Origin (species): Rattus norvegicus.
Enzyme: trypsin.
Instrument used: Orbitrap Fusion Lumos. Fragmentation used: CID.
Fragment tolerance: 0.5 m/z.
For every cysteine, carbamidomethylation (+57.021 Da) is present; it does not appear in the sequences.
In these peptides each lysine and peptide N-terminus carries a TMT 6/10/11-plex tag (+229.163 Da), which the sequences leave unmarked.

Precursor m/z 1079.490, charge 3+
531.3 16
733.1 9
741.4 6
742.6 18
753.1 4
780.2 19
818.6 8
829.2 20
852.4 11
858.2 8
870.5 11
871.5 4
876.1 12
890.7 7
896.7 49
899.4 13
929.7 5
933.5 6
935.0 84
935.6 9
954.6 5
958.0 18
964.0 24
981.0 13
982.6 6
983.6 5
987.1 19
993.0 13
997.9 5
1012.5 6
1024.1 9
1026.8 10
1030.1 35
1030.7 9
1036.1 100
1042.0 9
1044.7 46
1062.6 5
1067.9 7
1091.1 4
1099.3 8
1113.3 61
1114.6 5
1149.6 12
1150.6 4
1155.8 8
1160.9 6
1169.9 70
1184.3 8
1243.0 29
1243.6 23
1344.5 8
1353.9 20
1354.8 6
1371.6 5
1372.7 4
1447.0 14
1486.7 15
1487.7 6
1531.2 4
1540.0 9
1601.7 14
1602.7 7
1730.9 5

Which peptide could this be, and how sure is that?
DGEPIENEEEDDEKHIFSDDSSEL
Probability: 99%
Competing matches: n/a

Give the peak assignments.
b3 (531.3), b5 (741.4), b15^3 (742.6), b16^3 (780.2), y12^2 (818.6), b17^3 (829.2), b6 (870.5), b6+i (871.5), y13^2 (876.1), b19^3 (896.7), y8 (899.4), y14^2 (933.5), b20^3 (935.0), b21^3 (964.0), b22^3 (993.0), y15^2 (997.9), y9 (1012.5), b14^2 (1044.7), y16^2 (1062.6), b15^2 (1113.3), y10 (1149.6), y10+i (1150.6), b16^2 (1169.9), y18^2 (1184.3), b17^2 (1243.0), y21^2 (1353.9), b10 (1371.6), b10+i (1372.7), y23^2 (1447.0), b11 (1486.7), b11+i (1487.7), b12 (1601.7), b12+i (1602.7), b13 (1730.9)